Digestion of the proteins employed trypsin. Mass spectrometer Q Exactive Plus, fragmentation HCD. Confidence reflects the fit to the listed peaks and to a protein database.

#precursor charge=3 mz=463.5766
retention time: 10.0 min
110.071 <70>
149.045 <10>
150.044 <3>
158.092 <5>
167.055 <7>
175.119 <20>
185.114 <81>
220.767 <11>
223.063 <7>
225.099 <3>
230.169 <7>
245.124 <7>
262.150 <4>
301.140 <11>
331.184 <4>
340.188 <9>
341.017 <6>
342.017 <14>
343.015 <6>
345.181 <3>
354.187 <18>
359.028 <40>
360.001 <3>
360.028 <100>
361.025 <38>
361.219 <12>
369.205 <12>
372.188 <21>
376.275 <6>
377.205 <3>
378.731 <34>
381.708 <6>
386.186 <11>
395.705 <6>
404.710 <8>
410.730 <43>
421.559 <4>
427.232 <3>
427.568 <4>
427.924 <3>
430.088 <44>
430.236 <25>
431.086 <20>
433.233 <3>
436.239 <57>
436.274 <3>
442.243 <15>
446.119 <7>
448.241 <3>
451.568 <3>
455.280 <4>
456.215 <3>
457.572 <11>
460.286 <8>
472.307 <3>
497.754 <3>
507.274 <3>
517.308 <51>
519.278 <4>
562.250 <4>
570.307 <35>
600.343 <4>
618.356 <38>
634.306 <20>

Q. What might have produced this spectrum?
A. (tmt)-M(ox)AADHTGVVSR (confidence 0.99)

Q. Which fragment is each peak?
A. y1 (175.12); y2 (262.15); y3 (361.22); y4 (460.29); y5 (517.31); y6 (618.36); b1 (377.21); b2 (448.24); b3 (519.28); b4 (634.31); b5^2 (386.19); y1-17 (158.09); y2-17 (245.12); y6-18 (600.34); y7-18^2 (369.21); y10-18^2 (497.75); b3-64 (455.28); b4-64 (570.31); b7-18^2 (456.22); parent-64^3 (442.24); parent-18^3 (457.57); imm H (110.07); whole tag (230.17)

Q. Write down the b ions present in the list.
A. b1, b2, b3, b4 and b5.

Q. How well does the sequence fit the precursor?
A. Calculation gives m/z 463.5766, hence an error of -0.1 ppm.

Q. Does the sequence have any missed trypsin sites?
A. Missed cleavages: none.

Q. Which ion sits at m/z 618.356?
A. The peak at m/z 618.356 belongs to y6, i.e. the last 6 residues (TGVVSR), charge 1+.